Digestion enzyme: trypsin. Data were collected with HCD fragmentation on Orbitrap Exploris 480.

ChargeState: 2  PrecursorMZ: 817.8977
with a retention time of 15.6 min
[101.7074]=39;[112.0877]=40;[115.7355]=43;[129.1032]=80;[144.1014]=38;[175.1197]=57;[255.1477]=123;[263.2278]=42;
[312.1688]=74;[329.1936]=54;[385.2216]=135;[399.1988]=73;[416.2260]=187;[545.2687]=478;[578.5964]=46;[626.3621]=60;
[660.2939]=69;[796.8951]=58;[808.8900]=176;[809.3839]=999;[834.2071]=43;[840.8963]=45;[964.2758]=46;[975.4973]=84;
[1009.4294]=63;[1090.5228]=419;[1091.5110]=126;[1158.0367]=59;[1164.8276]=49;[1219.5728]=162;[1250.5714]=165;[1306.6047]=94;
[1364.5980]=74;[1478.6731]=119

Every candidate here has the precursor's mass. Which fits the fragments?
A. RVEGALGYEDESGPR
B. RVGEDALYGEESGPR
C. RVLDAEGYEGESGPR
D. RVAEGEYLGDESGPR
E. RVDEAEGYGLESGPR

Which one? A, RVEGALGYEDESGPR. Totals of matched b and y ions: 14 for A, 8 for B, 8 for C, 10 for D and 8 for E.

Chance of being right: 0.99
Fragment matches:
  112.09 R-NH3 immonium
  175.12 y1
  255.15 y2-NH3
  312.17 y3-NH3
  329.19 y3
  385.22 b3
  399.20 y4-NH3
  416.23 y4
  545.27 y5
  626.36 b6
  660.29 y6
  808.89 prec-H2O++
  809.38 prec-NH3++
  975.50 b9
  1009.43 y9
  1090.52 b10
  1219.57 b11
  1250.57 y12
  1306.60 b12
  1478.67 y14